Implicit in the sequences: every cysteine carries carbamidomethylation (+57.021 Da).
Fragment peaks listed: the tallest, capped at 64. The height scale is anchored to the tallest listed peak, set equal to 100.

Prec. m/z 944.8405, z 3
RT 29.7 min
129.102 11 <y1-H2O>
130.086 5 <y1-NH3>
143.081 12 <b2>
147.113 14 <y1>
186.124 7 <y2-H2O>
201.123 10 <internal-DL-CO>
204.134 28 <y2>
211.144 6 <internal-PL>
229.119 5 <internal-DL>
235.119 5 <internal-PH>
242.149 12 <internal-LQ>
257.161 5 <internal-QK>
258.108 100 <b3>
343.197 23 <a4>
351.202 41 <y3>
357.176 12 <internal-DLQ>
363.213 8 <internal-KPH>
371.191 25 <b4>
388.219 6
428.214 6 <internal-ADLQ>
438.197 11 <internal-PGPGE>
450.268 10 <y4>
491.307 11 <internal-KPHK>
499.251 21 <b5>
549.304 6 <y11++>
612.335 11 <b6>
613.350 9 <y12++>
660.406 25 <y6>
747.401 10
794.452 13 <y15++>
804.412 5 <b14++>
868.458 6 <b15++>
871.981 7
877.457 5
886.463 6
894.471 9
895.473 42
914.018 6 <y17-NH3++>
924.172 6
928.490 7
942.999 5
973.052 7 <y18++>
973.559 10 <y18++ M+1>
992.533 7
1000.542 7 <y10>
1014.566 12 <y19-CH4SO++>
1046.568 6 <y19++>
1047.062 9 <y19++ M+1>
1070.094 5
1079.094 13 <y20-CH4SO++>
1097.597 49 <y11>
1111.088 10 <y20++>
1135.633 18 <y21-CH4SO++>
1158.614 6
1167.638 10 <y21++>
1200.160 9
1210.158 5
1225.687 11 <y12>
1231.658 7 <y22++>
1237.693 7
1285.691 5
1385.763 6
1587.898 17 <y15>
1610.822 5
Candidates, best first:
1. AADLQLEM[Oxidation]TQKPHKKPGPGEPLVFGK - secure, 99%
Modifications: oxidation on M8 | Calculated monoisotopic mass: 2831.5004 Da | Mass error: -0.3 ppm | Share of listed intensity explained: 81% | Neutral mass: 2831.500 Da | Order not fixed by the main ion series: T9-K11, P12-K14, G17-E20, P21-L22

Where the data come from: Biological source: Homo sapiens. Protease used: trypsin. Fragmentation method: HCD.